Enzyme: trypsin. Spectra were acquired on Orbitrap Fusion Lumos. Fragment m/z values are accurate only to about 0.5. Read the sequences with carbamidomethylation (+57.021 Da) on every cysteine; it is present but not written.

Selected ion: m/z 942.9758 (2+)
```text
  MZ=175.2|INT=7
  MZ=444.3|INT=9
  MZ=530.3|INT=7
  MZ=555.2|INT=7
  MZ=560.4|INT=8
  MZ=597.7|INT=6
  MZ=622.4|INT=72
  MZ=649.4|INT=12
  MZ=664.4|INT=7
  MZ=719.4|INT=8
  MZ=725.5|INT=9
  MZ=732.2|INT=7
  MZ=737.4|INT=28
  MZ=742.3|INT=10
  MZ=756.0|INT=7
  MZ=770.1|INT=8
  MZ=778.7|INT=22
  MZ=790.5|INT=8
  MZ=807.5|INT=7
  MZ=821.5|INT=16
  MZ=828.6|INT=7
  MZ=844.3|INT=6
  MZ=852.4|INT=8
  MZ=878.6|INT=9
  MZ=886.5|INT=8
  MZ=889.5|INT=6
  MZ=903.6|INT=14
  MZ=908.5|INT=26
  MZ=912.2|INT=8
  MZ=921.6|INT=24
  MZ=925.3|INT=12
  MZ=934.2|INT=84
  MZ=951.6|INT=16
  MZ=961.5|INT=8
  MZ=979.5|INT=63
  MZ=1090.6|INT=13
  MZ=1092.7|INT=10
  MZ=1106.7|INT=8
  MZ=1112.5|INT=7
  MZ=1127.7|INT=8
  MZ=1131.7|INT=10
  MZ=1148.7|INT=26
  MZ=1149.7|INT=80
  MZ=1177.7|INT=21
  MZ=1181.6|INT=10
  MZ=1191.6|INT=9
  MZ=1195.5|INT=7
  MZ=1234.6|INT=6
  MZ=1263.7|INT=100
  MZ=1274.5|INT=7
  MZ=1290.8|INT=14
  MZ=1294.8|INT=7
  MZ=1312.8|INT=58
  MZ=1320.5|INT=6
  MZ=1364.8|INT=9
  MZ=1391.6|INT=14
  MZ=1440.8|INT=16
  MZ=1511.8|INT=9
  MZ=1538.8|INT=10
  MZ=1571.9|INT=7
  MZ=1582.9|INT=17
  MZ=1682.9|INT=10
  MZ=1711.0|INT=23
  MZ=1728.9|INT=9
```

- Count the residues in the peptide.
  Its length is 16 residues.

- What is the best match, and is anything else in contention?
    LSEFTLSRVDDTFAQR, probability 0.99

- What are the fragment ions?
  175.2: y1
560.4: b5-H2O
622.4: y5
719.4: y6-H2O
737.4: y6
778.7: y13^2
852.4: y7
886.5: y15^2
934.2: precursor-H2O^2
951.6: y8
1090.6: y9-NH3
1131.7: b10-NH3
1148.7: b10
1177.7: y10-NH3
1263.7: b11
1290.8: y11-NH3
1364.8: b12
1511.8: b13
1538.8: y13-NH3
1582.9: b14
1682.9: a15
1711.0: b15

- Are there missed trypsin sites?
  Yes, 1; the enzyme did not cut after R8.